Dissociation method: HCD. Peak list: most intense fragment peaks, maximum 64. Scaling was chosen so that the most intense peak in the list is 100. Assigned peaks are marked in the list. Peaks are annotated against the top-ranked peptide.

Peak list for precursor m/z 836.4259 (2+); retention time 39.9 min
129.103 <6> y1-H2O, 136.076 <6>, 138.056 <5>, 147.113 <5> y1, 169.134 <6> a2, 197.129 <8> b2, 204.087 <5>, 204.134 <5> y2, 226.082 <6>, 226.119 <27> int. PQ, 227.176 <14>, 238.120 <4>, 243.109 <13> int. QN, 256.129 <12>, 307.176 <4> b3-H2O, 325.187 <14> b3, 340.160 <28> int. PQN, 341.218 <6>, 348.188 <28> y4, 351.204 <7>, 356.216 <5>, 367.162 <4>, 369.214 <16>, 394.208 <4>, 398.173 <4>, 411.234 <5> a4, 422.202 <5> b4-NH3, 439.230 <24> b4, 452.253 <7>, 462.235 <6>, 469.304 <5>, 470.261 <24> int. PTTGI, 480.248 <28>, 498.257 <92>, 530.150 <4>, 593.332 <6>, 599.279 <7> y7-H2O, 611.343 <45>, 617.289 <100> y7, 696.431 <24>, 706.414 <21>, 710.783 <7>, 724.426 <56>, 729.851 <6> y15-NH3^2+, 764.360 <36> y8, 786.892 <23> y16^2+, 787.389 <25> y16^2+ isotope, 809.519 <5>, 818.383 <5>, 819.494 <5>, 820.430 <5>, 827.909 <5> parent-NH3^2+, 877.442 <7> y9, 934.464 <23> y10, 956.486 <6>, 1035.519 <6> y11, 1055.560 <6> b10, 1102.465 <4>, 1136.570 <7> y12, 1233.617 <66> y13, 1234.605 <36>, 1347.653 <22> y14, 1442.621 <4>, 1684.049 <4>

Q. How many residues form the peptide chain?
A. 17 residues.

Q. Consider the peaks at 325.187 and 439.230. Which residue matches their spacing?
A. With a residue mass of 114.043, asparagine (N) matches the gap of 114.043.

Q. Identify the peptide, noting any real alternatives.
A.
* VPQNPTTGIFPGDGSGK: 99%